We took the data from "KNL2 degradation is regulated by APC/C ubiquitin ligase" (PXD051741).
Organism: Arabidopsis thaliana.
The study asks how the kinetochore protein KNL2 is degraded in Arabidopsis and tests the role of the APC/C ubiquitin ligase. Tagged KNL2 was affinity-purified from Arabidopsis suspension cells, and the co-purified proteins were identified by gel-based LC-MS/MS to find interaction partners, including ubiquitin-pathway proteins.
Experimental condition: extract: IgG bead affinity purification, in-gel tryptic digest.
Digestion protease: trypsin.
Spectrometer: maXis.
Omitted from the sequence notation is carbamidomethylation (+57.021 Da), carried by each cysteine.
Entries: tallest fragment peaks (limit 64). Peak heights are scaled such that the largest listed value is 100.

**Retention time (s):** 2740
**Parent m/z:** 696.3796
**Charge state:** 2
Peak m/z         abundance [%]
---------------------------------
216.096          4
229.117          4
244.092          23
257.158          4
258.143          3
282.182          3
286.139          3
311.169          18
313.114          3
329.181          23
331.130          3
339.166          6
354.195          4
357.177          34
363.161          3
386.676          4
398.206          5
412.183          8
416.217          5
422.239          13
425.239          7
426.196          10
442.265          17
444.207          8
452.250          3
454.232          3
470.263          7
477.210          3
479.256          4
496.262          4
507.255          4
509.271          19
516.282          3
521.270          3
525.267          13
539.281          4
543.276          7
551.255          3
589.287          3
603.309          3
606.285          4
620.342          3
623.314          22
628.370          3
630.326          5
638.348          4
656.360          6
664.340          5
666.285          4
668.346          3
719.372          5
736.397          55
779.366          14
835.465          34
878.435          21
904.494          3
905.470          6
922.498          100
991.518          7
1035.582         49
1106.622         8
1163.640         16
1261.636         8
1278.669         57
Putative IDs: {"IN(+0.98)GALSVINSFQK": "very high"}
Modifications: deamidation on N2
Matched intensity: 73%
Bonds covered: 10 of 12
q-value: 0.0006
Measured neutral mass: 1390.745 Da
Residues whose order the peaks leave open: F11-K13
Fragment assignments: 422.239: y3, 509.271: y4, 623.314: y5, 736.397: y6, 835.465: y7, 922.498: y8, 1035.582: y9, 1106.622: y10, 1163.640: y11, 1278.669: y12, 229.117: b2, 286.139: b3, 357.177: b4, 470.263: b5, 656.360: b7, 257.158: y2-H2O, 606.285: y5-NH3, 719.372: y6-NH3, 904.494: y8-H2O, 905.470: y8-NH3, 1261.636: y12-NH3, 339.166: b4-H2O, 452.250: b5-H2O, 539.281: b6-H2O, 638.348: b7-H2O, 258.143: a3, 329.181: a4, 442.265: a5, 628.370: a7, 244.092: int N(+0.98)GA, 477.210: int NSFQ